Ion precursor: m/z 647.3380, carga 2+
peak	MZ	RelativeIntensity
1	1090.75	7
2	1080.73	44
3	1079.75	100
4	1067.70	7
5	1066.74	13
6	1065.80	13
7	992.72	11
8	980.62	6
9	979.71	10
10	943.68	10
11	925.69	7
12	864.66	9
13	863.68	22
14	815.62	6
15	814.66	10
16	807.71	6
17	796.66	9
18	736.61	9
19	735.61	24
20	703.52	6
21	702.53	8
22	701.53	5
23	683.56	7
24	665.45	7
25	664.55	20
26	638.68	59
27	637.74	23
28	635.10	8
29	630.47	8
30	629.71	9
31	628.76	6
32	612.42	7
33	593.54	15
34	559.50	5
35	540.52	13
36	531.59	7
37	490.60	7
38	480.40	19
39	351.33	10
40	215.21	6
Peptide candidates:
  TLSEQAALEFGK	confident, 99%
Modifications: none | Molecular formula: C57H92N14O20 | Bond coverage: 9 of 11 | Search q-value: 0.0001 | Order not fixed by the main ion series: T1-L2, G11-K12
Fragment assignments: b2 = 215.21, y3 = 351.33, y4 = 480.40, y10(2+) = 540.52, b5 = 559.50, y5 = 593.54, b6-H2O = 612.42, b6 = 630.47, prec-H2O(2+) = 638.68, y6 = 664.55, y6 isotope = 665.45, b7-H2O = 683.56, b7 = 701.53, y7 = 735.61, y7 isotope = 736.61, b8-H2O = 796.66, b8 = 814.66, b8 isotope = 815.62, y8 = 863.68, y8 isotope = 864.66, b9-H2O = 925.69, b9 = 943.68, y9 = 992.72, y10 = 1079.75, y10 isotope = 1080.73, b10 = 1090.75

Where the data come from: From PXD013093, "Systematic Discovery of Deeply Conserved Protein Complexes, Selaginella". organism=Selaginella moellendorffii. Experimental condition: run type: fraction series; material: green tissue; extract: native protein extract, size exclusion chromatography; fraction: SEC fraction 26. Proteins were cut into peptides with trypsin. The instrument used was Orbitrap Fusion Lumos. Fragments were measured at unit resolution, so match them within 0.5 m/z.